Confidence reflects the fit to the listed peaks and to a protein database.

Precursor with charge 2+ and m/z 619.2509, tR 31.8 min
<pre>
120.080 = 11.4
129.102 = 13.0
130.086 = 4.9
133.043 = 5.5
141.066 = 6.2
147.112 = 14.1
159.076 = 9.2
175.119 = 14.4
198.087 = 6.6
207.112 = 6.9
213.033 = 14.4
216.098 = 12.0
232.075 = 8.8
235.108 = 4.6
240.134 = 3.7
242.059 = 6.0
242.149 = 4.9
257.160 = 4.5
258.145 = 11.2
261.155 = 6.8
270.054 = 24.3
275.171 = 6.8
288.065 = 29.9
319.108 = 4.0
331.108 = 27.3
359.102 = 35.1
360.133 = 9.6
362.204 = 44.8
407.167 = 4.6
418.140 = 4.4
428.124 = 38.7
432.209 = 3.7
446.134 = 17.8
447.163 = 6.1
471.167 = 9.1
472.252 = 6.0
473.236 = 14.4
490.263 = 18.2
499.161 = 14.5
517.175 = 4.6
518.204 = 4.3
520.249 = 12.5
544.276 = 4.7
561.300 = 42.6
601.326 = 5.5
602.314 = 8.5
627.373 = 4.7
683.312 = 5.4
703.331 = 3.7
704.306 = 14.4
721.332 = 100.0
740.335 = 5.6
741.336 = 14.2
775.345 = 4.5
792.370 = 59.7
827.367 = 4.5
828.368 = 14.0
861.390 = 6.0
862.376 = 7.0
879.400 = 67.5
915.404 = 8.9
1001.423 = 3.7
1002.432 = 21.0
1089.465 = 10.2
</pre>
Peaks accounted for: 147.112 (y1), 275.171 (y2), 362.204 (y3), 490.263 (y4), 561.300 (y5), 721.332 (y6), 792.370 (y7), 879.400 (y8), 288.065 (b3), 359.102 (b4), 446.134 (b5), 517.175 (b6), 129.102 (y1-18), 130.086 (y1-17), 257.160 (y2-18), 258.145 (y2-17), 472.252 (y4-18), 473.236 (y4-17), 544.276 (y5-17), 704.306 (y6-17), 775.345 (y7-17), 861.390 (y8-18), 862.376 (y8-17), 213.033 (b2-18), 270.054 (b3-18), 428.124 (b5-18), 499.161 (b6-18), 331.108 (a4), 418.140 (a5), 141.066 (AS-18 internal), 159.076 (AS internal), 198.087 (QS-18 internal), 216.098 (QS internal), 232.075 (AC(+57.02) internal), 319.108 (SAC(+57.02) internal), 360.133 (C(+57.02)AQ internal), 447.163 (C(+57.02)AQS internal), 133.043 (imm C(cam))
Sequence: C(+39.99)SGASAC(+57.02)AQSQK
Estimated confidence: 75%
Other contenders: anything else (25%)
Precursor neutral mass: 1236.487 Da

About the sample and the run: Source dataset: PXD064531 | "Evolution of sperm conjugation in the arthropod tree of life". Conditions of this sample: organism: Cuerna striata; material: spermatostyles (pooled from several males); extract: SDS-PAGE gel slice, in-gel tryptic digest; fraction: gel slice 2. Protease used: trypsin. Spectra from Orbitrap Fusion Lumos.